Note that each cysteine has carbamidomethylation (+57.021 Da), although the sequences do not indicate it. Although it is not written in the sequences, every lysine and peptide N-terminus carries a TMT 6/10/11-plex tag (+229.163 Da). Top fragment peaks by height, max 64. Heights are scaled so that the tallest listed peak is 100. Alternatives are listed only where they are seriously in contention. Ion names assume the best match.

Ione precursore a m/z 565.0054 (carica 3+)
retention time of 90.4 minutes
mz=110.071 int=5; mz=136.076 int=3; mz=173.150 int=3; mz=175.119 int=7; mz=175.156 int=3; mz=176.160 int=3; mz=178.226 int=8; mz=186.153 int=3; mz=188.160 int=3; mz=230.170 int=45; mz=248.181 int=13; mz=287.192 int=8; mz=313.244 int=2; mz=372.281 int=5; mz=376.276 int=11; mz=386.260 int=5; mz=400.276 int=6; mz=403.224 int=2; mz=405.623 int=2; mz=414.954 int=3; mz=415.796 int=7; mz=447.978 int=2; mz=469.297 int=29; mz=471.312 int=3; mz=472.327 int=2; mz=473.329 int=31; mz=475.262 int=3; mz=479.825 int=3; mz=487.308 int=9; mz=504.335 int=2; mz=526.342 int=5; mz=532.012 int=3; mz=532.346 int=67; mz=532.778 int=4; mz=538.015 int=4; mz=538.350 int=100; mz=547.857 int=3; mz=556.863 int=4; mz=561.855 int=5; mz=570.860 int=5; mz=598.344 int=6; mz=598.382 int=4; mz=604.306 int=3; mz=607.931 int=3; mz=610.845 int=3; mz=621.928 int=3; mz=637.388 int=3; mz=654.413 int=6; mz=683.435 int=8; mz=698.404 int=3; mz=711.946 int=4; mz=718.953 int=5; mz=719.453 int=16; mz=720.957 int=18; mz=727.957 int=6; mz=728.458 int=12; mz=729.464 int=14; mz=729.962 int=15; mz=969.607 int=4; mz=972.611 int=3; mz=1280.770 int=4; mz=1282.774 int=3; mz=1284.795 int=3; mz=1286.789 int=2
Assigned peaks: {"376.276": "y1 +K", "473.329": "y2 +P", "415.796": "y3++ +K", "479.825": "y4++ +Q", "287.192": "b1 +G", "400.276": "b2 +L", "610.845": "b7++", "471.312": "y4-NH3++", "598.382": "y7-H3PO4++", "469.297": "b3-H3PO4", "637.388": "b5-H3PO4", "561.855": "b7-H3PO4++", "372.281": "a2", "532.346": "prec-H3PO4+++", "654.413": "internal PAQK", "230.170": "whole tag"}
Shortlist:
- GLS[+79.9663]PAQKPK | very strong
Elemental formula: C65[13C]12H133N15[15N]3O21P; Precursor mass error: -0.0 ppm; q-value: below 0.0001; Precursor neutral mass: 1691.994 Da

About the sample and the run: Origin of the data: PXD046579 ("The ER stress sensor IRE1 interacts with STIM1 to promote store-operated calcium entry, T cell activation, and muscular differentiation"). The sample was sourced from Mus musculus. Phosphoproteomic comparison of IRE1 knockout mouse embryonic fibroblasts with knockout cells re-expressing HA-tagged IRE1, grown in 25 mM glucose medium. Biological replicates of both genotypes were TMT-labelled, pooled and analysed in a single multiplexed run after phosphopeptide enrichment. Conditions of this sample: strain: mouse embryonic fibroblasts; material: cells; medium: 25 mM glucose medium; extract: Fe-NTA phosphopeptide enrichment; mixed genotypes: IRE1 knockout and IRE1 knockout with IRE1-HA re-expression. Digestion of the proteins employed trypsin. Tandem mass spectra were obtained on Orbitrap Fusion Lumos by means of HCD fragmentation.